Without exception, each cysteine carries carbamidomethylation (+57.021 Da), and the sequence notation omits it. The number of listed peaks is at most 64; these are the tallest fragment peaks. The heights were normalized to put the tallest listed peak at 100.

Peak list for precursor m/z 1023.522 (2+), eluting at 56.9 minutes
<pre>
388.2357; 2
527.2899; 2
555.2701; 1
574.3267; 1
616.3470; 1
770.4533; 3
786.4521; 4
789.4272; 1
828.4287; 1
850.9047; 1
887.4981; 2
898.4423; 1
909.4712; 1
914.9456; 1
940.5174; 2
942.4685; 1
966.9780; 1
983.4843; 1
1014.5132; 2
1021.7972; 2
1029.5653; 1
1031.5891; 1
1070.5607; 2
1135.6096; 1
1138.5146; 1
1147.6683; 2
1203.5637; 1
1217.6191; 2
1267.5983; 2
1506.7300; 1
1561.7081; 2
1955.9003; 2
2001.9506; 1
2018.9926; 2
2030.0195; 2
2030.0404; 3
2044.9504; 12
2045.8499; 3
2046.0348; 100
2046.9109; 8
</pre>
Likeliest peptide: LPFDLNEFEGNPVSVGVGR
Reliability: 90%
Elemental formula: C92H140N24O29
Backbone bonds with an ion: 6 of 18
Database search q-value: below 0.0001
Observed mass: 2045.029 Da
Fragment ions:
ion	m/z
y4	388.2357
y6	574.3267
y8	770.4533
y18++	966.9780
p-H2O++	1014.5132
y11	1070.5607
y12	1217.6191
p	2046.0348

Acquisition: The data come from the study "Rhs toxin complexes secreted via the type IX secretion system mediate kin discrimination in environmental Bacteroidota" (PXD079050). This sample is of Chryseobacterium nematophagum origin. Experimental condition: material: culture supernatant (secreted proteins); time: overnight culture; extract: TCA precipitation. Protein cleavage by trypsin. MS used: timsTOF HT.